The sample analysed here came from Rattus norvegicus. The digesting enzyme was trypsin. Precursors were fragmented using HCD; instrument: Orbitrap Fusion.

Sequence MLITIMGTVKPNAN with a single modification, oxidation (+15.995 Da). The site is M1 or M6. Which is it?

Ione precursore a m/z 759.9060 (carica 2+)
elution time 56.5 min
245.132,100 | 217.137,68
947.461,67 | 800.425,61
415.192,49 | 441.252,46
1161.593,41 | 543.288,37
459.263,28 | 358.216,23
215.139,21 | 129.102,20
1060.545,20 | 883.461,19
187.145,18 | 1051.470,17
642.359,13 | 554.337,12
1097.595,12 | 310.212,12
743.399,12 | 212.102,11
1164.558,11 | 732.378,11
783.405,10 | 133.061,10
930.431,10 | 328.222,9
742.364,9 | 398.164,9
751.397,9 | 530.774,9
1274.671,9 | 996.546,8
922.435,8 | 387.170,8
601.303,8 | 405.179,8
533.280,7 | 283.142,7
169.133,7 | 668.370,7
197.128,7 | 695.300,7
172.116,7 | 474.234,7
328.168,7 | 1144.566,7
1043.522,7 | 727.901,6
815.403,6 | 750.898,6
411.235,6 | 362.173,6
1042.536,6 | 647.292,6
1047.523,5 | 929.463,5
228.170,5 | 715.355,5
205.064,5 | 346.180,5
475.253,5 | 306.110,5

The modification is on M6: MLITIM(ox)GTVKPNAN. The site that agrees with b2 at 245.132, y9 at 947.461 and y11 at 1161.593 is M6 and not M1.

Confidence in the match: 0.99
Peak labels: 245.132 b2; 217.137 a2; 947.461 y9; 800.425 y8; 415.192 y4; 441.252 b4-H2O; 1161.593 y11; 543.288 y5; 459.263 b4; 358.216 b3; 215.139 IT internal; 1060.545 y10; 883.461 y9-CH4SO; 187.145 IT-CO internal; 642.359 y6; 554.337 b5-H2O; 1097.595 y11-CH4SO; 310.212 LIT-H2O internal; 743.399 y7; 212.102 PN internal; 783.405 y8-NH3; 133.061 y1; 930.431 y9-NH3; 328.222 LIT internal; 398.164 y4-NH3; 751.397 precursor-NH3^2; 530.774 y10^2; 1274.671 y12; 996.546 y10-CH4SO; 405.179 M(ox)GTV internal; 283.142 PNA internal; 197.128 IT-H2O internal; 474.234 y9^2; 1144.566 y11-NH3; 1043.522 y10-NH3; 727.901 precursor-CH4SO^2; 750.898 precursor-H2O^2; 411.235 KPNA internal; 362.173 TIM(ox) internal; 1042.536 y10-H2O; 228.170 VK internal; 205.064 M(ox)G internal; 306.110 M(ox)GT internal